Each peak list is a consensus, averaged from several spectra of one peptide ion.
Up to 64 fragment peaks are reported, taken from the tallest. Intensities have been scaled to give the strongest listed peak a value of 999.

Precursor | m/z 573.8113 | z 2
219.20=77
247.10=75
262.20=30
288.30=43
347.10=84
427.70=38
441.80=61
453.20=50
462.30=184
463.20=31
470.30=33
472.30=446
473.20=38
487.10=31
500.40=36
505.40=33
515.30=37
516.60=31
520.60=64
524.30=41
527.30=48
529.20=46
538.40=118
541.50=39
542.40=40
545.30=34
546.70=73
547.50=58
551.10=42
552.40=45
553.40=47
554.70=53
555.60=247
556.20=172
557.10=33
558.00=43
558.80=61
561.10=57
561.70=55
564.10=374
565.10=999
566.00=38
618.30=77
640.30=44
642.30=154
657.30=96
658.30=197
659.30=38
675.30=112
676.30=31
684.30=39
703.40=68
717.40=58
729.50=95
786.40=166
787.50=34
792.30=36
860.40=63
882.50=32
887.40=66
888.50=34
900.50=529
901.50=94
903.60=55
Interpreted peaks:
| m/z | ion |
|---|---|
| 262.20 | y(2) +DK |
| 472.30 | y(4) +PI |
| 642.30 | y(6) +GL |
| 729.50 | y(7) +S |
| 786.40 | y(8) +G |
| 900.50 | y(9) +N |
| 247.10 | b(2) +VF |
| 675.30 | b(7) |
| 882.50 | y(9)-H2O |
| 487.10 | b(5)-H2O |
| 545.30 | b(6)-NH3 |
| 657.30 | b(7)-H2O |
| 658.30 | b(7)-NH3 |
| 219.20 | a(2) |
| 565.10 | parent-H2O 2+ |
| 473.20 | y(4) isotope |
| 659.30 | b(7)-NH3 isotope |
| 676.30 | b(7) isotope |
| 787.50 | y(8) isotope |
| 901.50 | y(9) isotope |
Proposed peptides:
1) VFNGSGLPIDK - confident, 99%
Modifications: none
Molecular formula: C52H83N13O16
Matched intensity: 53%
Cleavages seen: 6 of 10
From protein: V-type proton ATPase subunit B (vma2, P31411)
Protein positions: 108-118
Residues the ladder does not order: V1-F2, G6-L7, P8-I9, D10-K11

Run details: The biological source of the sample is Schizosaccharomyces pombe. Fragmented by CID. Low-resolution MS/MS; allow 0.5 m/z on fragment masses.